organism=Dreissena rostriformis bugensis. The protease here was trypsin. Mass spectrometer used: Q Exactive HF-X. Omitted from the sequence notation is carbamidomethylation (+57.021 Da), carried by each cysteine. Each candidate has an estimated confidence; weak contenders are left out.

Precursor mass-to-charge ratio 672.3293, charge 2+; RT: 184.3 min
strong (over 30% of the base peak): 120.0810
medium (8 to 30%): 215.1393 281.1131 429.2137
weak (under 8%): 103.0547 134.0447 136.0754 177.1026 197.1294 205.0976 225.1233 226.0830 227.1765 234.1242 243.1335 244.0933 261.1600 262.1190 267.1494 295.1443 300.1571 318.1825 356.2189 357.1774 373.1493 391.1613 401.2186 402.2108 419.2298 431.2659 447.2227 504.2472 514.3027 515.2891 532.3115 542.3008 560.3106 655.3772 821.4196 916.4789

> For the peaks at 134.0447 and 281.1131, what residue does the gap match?
Observed difference: 147.0684. Matching residue: phenylalanine (F). Residue mass: 147.0684.

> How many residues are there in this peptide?
Its length is 11 residues.

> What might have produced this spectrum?
EIGFLIENFFD, probability 0.99

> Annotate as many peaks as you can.
imm F at 120.0810, y1 at 134.0447, internal GF-28 at 177.1026, internal GF at 205.0976, a2 at 215.1393, b2-18 at 225.1233, internal EN-18 at 226.0830, internal LI at 227.1765, internal NF-28 at 234.1242, b2 at 243.1335, internal EN at 244.0933, internal FL at 261.1600, internal NF at 262.1190, internal FF-28 at 267.1494, y2 at 281.1131, internal FF at 295.1443, b3 at 300.1571, internal IGF at 318.1825, internal LIE at 356.2189, internal IEN at 357.1774, internal ENF-18 at 373.1493, internal ENF at 391.1613, a4 at 419.2298, b4-18 at 429.2137, internal IGFL at 431.2659, b4 at 447.2227, internal IENF at 504.2472, a5 at 532.3115, b5-18 at 542.3008, b5 at 560.3106, b6-18 at 655.3772, b8 at 916.4789